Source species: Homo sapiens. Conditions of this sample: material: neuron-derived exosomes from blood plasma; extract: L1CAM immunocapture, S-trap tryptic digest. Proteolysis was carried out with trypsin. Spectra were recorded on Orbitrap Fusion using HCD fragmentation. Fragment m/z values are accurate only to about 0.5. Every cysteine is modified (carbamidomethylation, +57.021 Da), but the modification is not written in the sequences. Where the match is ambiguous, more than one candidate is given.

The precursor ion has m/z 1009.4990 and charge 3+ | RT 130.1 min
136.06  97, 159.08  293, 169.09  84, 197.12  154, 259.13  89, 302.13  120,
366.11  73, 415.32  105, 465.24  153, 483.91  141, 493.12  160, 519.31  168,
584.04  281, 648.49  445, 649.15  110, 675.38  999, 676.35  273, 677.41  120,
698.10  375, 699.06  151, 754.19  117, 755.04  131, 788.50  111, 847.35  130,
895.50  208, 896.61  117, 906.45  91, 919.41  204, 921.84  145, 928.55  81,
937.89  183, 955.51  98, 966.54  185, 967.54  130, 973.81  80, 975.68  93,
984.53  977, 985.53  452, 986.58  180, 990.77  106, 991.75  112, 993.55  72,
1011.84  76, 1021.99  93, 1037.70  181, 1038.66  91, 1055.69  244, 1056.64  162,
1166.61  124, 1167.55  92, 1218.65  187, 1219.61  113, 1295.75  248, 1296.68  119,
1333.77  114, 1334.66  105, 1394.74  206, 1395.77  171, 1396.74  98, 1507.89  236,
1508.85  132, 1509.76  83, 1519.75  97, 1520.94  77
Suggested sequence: RWEYFIAAEEVIWDYAPVIPANMDK
How sure: secure, 99%
Molecular formula: C143H204N32O39S
Explained intensity: 72%
From protein: Coagulation factor V (F5, P12259)
Protein's organism: Homo sapiens
Observed mass: 3025.475 Da
Fragment ions:
136.06  97 <Imm-Y>, 159.08  293 <Imm-W>, 169.09  84 <unknown>, 197.12  154 <y3(2+)>, 259.13  89 <unknown>, 302.13  120 <unknown>,
366.11  73 <unknown>, 415.32  105 <unknown>, 465.24  153 <unknown>, 483.91  141 <b7(2+)>, 493.12  160 <y9(2+)>, 519.31  168 <b8(2+)>,
584.04  281 <b9(2+)>, 648.49  445 <b10(2+)>, 649.15  110 <unknown>, 675.38  999 <y6>, 676.35  273 <y6 iso1>, 677.41  120 <unknown>,
698.10  375 <b11(2+)>, 699.06  151 <unknown>, 754.19  117 <unknown>, 755.04  131 <unknown>, 788.50  111 <y7>, 847.35  130 <b13(2+)>,
895.50  208 <b6>, 896.61  117 <b6 iso1>, 906.45  91 <unknown>, 919.41  204 <unknown>, 921.84  145 <unknown>, 928.55  81 <unknown>,
937.89  183 <unknown>, 955.51  98 <unknown>, 966.54  185 <b7>, 967.54  130 <unknown>, 973.81  80 <unknown>, 975.68  93 <unknown>,
984.53  977 <y9>, 985.53  452 <y9 iso1>, 986.58  180 <unknown>, 990.77  106 <unknown>, 991.75  112 <unknown>, 993.55  72 <unknown>,
1011.84  76 <unknown>, 1021.99  93 <b16(2+) or y18-H2O(2+)>, 1037.70  181 <b8 or y10-H2O>, 1038.66  91 <unknown>, 1055.69  244 <y10>, 1056.64  162 <y10 iso1>,
1166.61  124 <b9>, 1167.55  92 <b9 iso1>, 1218.65  187 <y11>, 1219.61  113 <y11 iso1>, 1295.75  248 <b10>, 1296.68  119 <b10 iso1>,
1333.77  114 <y12>, 1334.66  105 <y12 iso1>, 1394.74  206 <b11>, 1395.77  171 <b11 iso1>, 1396.74  98 <unknown>, 1507.89  236 <b12>,
1508.85  132 <b12 iso1>, 1509.76  83 <unknown>, 1519.75  97 <y13>, 1520.94  77 <y13 iso1>